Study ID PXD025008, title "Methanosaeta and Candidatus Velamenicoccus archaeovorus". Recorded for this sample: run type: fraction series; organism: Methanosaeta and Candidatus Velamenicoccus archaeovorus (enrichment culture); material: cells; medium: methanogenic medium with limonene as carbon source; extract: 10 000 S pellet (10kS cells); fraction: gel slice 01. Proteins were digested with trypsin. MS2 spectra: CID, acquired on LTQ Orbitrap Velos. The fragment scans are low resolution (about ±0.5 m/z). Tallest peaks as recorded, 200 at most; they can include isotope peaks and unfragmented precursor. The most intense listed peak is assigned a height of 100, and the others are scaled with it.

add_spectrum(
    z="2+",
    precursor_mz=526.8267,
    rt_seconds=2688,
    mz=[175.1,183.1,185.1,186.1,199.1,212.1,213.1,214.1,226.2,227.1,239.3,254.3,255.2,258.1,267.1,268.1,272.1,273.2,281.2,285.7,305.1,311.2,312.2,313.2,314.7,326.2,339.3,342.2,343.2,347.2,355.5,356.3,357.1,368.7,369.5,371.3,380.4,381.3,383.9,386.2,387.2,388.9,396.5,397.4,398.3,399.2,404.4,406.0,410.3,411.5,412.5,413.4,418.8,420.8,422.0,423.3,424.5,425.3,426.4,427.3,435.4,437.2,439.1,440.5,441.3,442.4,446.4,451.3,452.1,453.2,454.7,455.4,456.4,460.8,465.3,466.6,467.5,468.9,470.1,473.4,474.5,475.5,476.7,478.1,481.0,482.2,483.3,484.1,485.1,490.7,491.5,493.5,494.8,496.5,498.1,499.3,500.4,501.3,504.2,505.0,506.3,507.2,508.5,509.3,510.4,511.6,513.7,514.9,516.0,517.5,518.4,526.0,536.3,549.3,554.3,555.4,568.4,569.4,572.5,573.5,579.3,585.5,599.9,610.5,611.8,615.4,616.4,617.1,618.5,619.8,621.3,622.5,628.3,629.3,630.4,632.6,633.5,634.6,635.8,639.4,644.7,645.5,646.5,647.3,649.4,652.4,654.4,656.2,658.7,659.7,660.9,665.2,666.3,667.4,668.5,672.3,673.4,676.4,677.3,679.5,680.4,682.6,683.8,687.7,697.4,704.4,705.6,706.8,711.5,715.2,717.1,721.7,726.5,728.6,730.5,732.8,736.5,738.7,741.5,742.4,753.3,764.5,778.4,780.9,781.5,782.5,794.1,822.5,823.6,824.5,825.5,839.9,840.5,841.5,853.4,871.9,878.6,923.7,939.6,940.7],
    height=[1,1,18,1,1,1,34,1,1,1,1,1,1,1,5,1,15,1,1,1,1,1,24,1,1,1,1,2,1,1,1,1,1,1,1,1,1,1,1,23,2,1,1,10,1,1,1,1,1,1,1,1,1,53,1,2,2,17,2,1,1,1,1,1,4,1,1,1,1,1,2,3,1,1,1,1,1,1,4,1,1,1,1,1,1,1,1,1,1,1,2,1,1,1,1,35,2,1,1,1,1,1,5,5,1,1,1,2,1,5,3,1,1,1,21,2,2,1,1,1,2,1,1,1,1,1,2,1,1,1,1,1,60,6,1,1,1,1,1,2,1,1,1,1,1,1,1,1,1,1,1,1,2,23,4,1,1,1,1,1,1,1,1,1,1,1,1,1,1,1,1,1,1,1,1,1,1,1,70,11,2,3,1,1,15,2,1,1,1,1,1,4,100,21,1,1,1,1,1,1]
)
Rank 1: LVVIEINPR
Estimated confidence: confident
Other candidates: none
Monoisotopic mass: 1051.6390 Da; Bond coverage: 6 of 8; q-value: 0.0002; Residues the ladder does not order: L1-V2, P8-R9
Fragment ions: 272.1 y2; 386.2 y3; 499.3 y4; 628.3 y5; 741.5 y6; 840.5 y7; 420.8 y7^2; 213.1 b2; 312.2 b3; 425.3 b4; 554.3 b5; 667.4 b6; 781.5 b7; 764.5 b7-NH3; 185.1 a2; 397.4 a4; 387.2 y3 isotope; 426.4 b4 isotope; 500.4 y4 isotope; 555.4 b5 isotope; 629.3 y5 isotope; 668.5 b6 isotope; 742.4 y6 isotope; 782.5 b7 isotope; 841.5 y7 isotope